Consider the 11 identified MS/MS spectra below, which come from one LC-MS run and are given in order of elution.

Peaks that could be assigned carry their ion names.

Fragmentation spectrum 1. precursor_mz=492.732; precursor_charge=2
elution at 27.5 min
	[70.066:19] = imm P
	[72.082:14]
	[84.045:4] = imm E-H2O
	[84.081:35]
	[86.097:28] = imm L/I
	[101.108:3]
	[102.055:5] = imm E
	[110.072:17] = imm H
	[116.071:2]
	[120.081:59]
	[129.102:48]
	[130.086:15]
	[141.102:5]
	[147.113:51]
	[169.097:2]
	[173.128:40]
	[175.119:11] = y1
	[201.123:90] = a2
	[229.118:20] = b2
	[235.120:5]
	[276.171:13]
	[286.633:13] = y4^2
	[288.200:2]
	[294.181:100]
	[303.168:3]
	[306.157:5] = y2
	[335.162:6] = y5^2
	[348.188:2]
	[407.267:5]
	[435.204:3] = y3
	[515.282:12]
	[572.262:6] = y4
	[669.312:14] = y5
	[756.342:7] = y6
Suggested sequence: DLSPHEMR
Conf.: 99%
Other possibilities: n/a
Chemical formula: C40H65N13O14S

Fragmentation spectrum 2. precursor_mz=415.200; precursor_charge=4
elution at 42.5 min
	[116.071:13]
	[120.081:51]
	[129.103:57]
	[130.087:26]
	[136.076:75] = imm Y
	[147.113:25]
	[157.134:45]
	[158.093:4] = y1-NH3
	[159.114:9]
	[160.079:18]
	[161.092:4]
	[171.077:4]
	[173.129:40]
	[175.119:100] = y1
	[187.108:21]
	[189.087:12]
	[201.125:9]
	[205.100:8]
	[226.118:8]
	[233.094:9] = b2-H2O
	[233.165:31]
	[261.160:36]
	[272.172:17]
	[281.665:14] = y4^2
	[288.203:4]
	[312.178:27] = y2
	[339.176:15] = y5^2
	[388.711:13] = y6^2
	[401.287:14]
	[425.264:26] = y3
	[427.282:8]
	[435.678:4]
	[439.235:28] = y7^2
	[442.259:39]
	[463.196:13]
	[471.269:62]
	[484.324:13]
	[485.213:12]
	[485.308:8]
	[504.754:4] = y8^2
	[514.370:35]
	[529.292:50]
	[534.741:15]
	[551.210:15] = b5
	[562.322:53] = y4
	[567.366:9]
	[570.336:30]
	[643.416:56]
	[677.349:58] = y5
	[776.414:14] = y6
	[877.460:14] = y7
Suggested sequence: YSENGVMTVDHLHR
Conf.: 99%
Other possibilities: n/a
Chemical formula: C70H108N22O23S

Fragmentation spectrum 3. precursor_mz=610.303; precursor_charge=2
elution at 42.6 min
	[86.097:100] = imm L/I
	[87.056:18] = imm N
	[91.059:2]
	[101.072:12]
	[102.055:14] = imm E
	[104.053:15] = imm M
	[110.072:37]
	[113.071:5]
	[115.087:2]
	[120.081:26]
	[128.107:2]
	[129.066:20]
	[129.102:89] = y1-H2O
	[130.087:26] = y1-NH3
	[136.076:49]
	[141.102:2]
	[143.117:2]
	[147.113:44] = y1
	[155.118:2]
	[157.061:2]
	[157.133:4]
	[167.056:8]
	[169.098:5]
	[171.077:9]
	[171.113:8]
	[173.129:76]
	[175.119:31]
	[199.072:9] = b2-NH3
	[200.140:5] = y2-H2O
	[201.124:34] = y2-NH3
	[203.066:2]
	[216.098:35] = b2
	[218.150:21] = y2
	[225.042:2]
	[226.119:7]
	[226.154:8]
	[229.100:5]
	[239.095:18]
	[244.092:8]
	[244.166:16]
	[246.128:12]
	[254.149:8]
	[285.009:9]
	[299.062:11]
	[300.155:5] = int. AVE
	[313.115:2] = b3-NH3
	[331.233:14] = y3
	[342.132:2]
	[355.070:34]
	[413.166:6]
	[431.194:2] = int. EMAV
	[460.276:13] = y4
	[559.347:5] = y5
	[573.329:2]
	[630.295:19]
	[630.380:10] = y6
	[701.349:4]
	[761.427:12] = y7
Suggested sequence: TNNEMAVELAK
Conf.: 99%
Other possibilities: n/a
Chemical formula: C50H86N14O19S

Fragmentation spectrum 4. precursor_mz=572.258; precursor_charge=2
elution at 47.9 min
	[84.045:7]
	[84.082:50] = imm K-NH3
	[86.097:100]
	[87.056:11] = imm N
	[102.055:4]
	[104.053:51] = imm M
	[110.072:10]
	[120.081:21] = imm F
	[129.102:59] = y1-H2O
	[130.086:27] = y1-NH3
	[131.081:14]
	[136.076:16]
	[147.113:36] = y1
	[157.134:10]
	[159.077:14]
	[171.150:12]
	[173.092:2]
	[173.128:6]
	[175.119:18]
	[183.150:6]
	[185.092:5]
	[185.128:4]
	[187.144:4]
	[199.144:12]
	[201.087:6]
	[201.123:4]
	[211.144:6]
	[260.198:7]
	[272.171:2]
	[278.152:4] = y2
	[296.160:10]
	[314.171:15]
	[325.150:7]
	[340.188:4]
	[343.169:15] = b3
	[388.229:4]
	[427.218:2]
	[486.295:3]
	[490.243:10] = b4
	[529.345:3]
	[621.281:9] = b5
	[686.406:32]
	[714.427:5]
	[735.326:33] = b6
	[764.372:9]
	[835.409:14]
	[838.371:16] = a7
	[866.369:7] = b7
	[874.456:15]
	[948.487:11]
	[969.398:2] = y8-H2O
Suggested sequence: RADFMNMMK
Conf.: 99%
Other possibilities: n/a
Chemical formula: C47H78N14O13S3
From protein: Sorting nexin 2A (SNX2A, Q8L5Z7)

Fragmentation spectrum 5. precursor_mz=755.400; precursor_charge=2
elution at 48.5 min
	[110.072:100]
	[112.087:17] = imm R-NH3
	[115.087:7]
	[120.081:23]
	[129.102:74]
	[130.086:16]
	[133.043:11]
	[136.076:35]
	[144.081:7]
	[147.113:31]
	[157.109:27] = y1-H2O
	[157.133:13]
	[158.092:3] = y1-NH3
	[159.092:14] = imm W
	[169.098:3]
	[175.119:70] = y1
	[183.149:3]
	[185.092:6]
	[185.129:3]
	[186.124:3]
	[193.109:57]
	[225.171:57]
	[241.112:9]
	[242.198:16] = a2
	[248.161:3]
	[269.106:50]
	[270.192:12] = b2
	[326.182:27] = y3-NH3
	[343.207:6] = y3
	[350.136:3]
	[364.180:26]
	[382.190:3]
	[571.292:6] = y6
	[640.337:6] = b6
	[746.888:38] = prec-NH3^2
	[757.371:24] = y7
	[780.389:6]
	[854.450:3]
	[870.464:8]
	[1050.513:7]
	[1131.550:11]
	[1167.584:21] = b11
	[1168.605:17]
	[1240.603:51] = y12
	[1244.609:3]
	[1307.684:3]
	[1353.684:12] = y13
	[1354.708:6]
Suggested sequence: RIPSGELWGGNPAR
Conf.: 99%
Other possibilities: n/a
Chemical formula: C66H104N22O19

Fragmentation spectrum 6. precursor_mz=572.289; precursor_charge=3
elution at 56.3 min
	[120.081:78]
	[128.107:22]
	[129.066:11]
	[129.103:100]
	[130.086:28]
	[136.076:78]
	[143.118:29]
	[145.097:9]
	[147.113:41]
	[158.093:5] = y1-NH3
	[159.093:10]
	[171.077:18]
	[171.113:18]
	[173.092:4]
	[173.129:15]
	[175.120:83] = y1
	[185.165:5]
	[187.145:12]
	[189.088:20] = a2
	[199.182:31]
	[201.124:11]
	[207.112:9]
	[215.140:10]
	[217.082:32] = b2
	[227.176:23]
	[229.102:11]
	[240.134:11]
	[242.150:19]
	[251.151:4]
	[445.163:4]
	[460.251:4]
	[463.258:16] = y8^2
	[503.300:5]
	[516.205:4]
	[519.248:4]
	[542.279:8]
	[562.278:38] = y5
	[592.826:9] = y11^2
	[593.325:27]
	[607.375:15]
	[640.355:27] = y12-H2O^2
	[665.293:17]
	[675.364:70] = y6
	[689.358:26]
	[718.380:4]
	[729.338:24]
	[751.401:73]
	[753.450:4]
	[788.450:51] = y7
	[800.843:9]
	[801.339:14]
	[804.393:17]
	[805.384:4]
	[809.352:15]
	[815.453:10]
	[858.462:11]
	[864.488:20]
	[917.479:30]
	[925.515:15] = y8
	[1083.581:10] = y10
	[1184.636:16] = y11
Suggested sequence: TDNSLTGTHLLC(cam)AVGR
Conf.: 99%
Other possibilities: n/a
Chemical formula: C70H119N23O25S

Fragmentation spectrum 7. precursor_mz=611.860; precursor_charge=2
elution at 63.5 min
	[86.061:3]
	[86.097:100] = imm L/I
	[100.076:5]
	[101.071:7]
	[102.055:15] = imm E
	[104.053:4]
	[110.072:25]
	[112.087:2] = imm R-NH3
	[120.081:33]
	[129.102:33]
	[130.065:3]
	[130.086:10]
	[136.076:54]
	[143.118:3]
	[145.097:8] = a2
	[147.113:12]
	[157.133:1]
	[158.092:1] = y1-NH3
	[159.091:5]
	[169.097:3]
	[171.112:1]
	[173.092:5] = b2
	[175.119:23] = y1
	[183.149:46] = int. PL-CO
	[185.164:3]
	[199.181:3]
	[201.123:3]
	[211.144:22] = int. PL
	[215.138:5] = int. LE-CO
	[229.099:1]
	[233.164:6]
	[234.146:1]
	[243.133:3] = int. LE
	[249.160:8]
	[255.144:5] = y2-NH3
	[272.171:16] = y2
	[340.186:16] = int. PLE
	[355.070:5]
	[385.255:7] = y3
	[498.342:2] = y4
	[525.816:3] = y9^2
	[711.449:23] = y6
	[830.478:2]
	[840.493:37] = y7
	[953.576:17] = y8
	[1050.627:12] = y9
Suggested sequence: ATPLEVNIIPR
Conf.: 99%
Other possibilities: n/a
Chemical formula: C55H95N15O16

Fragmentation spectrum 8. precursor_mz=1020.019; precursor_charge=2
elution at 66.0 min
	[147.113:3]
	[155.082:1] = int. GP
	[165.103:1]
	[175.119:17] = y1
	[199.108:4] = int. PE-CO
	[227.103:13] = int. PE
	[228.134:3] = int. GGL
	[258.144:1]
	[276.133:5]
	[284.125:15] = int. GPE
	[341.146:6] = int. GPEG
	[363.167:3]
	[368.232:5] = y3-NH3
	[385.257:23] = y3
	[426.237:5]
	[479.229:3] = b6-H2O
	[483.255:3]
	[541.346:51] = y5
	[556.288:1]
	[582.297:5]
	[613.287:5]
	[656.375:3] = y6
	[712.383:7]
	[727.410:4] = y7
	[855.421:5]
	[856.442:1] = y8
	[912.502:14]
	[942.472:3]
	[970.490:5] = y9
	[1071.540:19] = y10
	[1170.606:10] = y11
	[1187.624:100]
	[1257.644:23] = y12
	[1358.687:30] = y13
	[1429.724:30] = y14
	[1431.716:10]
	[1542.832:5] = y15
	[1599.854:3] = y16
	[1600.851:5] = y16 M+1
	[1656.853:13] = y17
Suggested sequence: VGPEGGLATSVTNEADGVPLR
Conf.: 99%
Other possibilities: n/a
Chemical formula: C86H143N25O32

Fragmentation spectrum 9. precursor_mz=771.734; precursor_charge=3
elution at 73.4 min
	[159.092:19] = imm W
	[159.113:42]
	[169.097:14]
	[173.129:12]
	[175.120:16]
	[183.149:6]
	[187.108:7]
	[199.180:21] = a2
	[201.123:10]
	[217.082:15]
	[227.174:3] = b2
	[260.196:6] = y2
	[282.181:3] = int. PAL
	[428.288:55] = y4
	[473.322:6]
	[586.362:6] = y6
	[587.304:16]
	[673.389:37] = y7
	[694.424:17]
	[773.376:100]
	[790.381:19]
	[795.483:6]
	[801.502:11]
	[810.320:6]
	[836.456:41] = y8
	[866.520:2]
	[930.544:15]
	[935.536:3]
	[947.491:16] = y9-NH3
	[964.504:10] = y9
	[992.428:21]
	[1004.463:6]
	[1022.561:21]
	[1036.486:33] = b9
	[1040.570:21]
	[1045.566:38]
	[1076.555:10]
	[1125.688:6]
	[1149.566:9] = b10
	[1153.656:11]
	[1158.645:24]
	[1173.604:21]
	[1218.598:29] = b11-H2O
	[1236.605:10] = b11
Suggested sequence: ILWANHGDEISIQYSGTPALK
Conf.: 99%
Other possibilities: n/a
Chemical formula: C105H161N27O32
Probable second peptide in the scan: RPLLVDTASSLLDEQSLAVRK (3+, m/z 771.10): y4 473.322, b6 694.424, y8 930.544, b10 1040.570, y9 1045.566, b11 1153.656, y10 1158.645

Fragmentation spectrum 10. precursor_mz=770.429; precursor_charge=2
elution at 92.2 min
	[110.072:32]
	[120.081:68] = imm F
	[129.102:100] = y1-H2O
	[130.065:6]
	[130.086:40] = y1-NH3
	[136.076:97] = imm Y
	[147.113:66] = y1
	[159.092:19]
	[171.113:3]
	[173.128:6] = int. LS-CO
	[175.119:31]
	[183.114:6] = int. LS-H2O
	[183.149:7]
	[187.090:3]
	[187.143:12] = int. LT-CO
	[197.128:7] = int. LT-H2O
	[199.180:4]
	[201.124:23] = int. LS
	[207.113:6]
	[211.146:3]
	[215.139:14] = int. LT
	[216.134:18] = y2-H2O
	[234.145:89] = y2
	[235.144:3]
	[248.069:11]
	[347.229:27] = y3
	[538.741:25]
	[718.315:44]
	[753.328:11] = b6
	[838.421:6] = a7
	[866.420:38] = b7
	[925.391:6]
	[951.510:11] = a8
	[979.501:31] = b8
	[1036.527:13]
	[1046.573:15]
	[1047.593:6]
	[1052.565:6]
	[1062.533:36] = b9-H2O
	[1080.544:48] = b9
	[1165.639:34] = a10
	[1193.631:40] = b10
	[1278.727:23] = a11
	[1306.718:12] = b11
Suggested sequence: GNYRDFLLTLLSK
Conf.: 99%
Other possibilities: n/a
Chemical formula: C71H114N18O20

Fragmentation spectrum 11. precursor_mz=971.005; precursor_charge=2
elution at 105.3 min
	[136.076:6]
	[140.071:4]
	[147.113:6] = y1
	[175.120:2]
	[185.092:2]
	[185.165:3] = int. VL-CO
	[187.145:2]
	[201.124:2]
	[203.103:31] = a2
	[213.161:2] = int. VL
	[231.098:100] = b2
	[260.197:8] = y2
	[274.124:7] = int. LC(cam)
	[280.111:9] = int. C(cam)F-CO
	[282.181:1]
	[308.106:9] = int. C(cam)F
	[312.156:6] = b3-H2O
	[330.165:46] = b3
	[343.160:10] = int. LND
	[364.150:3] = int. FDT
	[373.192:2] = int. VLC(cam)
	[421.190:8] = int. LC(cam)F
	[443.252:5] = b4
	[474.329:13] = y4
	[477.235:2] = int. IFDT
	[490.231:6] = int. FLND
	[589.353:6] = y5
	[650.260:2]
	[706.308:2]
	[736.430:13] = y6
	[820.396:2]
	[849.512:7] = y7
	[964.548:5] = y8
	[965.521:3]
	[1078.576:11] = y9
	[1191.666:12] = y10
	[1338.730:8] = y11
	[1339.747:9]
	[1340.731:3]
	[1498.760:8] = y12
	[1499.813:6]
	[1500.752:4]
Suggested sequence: TEVLC(cam)FLNDIFDTLLK
Conf.: 99%
Other possibilities: n/a
Chemical formula: C89H141N19O27S

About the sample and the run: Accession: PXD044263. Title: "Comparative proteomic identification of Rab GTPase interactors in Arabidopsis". The sample derives from Arabidopsis thaliana. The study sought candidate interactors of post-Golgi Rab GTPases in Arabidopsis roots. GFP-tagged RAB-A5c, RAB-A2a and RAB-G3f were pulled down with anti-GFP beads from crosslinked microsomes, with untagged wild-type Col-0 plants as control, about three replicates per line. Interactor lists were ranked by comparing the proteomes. Digest: trypsin. Source instrument: Q Exactive.